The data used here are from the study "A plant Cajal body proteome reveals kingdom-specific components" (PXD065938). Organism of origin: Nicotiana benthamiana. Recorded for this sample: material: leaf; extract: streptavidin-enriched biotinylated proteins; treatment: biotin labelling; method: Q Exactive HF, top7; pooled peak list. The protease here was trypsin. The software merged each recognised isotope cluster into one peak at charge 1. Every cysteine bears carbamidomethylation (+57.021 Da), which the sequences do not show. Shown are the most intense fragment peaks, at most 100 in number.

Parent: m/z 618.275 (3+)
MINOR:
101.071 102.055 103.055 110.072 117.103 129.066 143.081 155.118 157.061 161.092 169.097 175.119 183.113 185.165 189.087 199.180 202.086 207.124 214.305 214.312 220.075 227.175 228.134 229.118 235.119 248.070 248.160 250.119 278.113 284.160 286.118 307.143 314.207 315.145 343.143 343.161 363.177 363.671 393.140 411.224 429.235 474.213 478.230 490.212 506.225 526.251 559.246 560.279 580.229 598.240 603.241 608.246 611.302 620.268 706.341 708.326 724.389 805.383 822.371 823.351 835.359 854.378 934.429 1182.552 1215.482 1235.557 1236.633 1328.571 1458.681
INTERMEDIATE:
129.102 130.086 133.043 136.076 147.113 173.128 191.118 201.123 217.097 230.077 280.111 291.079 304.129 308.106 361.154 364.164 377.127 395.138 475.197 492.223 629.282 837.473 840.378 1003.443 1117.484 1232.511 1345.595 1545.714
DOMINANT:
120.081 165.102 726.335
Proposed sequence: FCSLLDNYNPHQGCK 99%
Mods: only the fixed ones
Formula: C79H117N23O25S2
Calculated mass: 1851.8032 Da
Bonds covered: 13 of 14
Precursor neutral mass: 1851.803 Da
Matched peaks: immonium Q (101.071), immonium H (110.072), immonium F (120.081), y1-H2O (129.102), y1-NH3 (130.086), immonium C(cam) (133.043), immonium Y (136.076), y1 (147.113), internal SL-CO (173.128), internal SL-H2O (183.113), internal LL-CO (199.180), internal SL (201.123), internal PH-CO (207.124), internal CS-CO (220.075), internal LL (227.175), internal LD (229.118), internal DN (230.077), internal PH (235.119), internal CS (248.070), internal NY-CO (250.119), internal NY (278.113), a2 (280.111), y2 (307.143), b2 (308.106), internal SLL (314.207), y5^2 (315.145), internal CSL-H2O (343.143), internal LDN (343.161), internal CSL (361.154), internal PHQ (363.177), y6^2 (363.671), y3 (364.164), b3-H2O (377.127), internal DNY (393.140), b3 (395.138), internal SLLD (429.235), y4-H2O (474.213), y4-NH3 (475.197), b4-H2O (490.212), y4 (492.223), internal LDNY (506.225), y9^2 (559.246), internal PHQGC (580.229), y10-NH3^2 (608.246), y5 (629.282), y6 (726.335), y7-NH3 (823.351), y7 (840.378), y8 (1003.443), y9 (1117.484), y10-NH3 (1215.482), y10 (1232.511), y11-NH3 (1328.571), y11 (1345.595), y12 (1458.681), y13 (1545.714)